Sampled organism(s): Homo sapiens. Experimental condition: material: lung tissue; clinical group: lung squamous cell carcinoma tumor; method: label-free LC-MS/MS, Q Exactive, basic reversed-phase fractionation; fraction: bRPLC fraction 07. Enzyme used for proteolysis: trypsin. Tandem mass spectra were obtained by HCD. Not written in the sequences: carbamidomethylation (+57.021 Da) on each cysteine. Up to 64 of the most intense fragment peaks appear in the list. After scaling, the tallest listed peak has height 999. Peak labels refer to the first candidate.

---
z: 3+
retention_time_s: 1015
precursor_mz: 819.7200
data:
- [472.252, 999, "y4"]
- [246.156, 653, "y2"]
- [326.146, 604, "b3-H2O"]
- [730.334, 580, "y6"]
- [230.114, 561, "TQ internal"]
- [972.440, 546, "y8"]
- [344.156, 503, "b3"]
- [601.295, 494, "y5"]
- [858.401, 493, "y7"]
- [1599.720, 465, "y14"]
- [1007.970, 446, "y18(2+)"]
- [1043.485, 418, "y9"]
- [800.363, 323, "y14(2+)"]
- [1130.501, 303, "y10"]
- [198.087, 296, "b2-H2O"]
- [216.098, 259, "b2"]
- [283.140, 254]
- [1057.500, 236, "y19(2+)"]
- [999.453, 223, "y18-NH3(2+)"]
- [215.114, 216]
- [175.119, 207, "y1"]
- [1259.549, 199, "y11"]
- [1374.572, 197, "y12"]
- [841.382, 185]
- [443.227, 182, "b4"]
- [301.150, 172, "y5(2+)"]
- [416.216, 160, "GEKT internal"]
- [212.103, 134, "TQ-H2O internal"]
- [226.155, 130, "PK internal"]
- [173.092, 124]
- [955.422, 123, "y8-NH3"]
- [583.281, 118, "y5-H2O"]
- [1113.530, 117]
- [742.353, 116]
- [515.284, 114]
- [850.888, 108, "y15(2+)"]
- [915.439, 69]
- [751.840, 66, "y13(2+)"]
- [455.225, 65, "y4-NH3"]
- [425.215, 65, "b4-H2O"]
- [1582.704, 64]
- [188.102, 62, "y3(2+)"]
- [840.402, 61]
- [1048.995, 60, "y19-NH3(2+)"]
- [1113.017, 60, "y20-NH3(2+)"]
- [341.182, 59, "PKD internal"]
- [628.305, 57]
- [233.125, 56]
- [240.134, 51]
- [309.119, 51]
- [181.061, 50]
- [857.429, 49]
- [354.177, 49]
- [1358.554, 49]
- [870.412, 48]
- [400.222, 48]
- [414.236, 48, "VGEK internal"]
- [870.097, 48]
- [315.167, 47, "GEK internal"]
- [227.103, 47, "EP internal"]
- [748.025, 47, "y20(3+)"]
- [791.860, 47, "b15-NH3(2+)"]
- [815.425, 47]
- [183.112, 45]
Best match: [Carbamyl]-ATQVGEKTPKDESANQEEPEAR
How sure: very high
Chemical formula: C99H161N31O42
Monoisotopic mass: 2456.1415 Da
Precursor mass error: -1.4 ppm
Intensity explained: 85%
Bonds covered: 18 of 21
Organism: Homo sapiens
Measured neutral mass: 2456.138 Da
Order not shown by the fragments: A1-T2, G5-K7